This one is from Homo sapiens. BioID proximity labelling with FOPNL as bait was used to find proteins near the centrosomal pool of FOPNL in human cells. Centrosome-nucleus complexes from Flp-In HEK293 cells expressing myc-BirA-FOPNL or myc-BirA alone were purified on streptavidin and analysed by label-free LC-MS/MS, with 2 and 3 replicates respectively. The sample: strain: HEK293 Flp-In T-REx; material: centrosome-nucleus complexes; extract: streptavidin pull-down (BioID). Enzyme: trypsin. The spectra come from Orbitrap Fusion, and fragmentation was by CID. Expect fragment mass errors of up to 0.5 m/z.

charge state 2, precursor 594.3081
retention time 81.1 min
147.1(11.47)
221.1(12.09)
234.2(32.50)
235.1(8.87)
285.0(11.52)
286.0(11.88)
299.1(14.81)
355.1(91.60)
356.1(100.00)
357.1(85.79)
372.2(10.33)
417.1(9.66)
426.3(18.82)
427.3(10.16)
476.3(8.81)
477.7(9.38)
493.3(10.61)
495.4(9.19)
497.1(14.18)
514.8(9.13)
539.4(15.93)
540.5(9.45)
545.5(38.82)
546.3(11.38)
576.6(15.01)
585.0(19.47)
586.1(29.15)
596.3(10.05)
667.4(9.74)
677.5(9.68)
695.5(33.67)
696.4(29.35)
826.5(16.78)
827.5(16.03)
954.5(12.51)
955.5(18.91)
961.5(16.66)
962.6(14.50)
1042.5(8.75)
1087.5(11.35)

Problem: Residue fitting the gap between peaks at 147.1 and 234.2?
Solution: It works out to 87.1, which fits serine (S) (residue mass 87.0).

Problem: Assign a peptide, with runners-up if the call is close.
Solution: TPQVIGVMQSQ
Reliability: near certain, 99%
Alternative assignments: none found

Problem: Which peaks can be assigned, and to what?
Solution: 147.1 [y1]; 234.2 [y2]; 493.3 [y4]; 426.3 [b4]; 539.4 [b5]; 596.3 [b6]; 695.5 [b7]; 826.5 [b8]; 954.5 [b9]; 476.3 [y4-NH3]; 677.5 [b7-H2O]; 667.4 [a7]

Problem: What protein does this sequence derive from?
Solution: Cleavage and polyadenylation specificity factor subunit 4 (CPSF4, O95639), residues 218 to 228.

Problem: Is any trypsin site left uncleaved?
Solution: None were missed.